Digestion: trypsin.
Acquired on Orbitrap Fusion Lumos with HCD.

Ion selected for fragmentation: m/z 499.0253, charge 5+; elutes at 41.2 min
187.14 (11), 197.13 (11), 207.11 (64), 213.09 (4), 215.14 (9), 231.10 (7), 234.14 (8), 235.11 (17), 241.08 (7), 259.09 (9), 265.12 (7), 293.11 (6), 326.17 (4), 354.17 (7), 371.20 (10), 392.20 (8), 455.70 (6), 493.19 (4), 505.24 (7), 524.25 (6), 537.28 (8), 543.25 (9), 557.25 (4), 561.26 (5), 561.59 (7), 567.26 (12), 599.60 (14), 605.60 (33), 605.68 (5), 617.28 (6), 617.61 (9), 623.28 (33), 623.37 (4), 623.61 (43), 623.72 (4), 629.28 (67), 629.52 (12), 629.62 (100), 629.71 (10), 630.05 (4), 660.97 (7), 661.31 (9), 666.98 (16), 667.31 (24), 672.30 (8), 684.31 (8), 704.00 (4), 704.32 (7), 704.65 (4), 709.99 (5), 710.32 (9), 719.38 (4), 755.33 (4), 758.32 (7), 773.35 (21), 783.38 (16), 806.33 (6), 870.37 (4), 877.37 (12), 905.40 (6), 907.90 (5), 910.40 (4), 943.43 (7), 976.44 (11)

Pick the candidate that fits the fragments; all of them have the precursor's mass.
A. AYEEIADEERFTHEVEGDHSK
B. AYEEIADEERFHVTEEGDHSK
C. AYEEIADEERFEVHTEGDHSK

Answer C: AYEEIADEERFEVHTEGDHSK.

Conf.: confident
Fragment ions: 629.62: y16(3+) iso1, 629.28: y16(3+), 207.11: a2, 605.60: y15(3+), 667.31: y17(3+) iso1, 773.35: y7, 235.11: b2, 666.98: y17(3+), 567.26: y14(3+), 371.20: y3, 543.25: y5, 710.32: y18(3+) iso1, 234.14: y2, 672.30: y6, 943.43: y16(2+), 505.24: y9(2+), 455.70: y8(2+), 524.25: y13(3+), 907.90: y15(2+), 709.99: y18(3+), 755.33: y7-H2O, 910.40: y8, 493.19: b4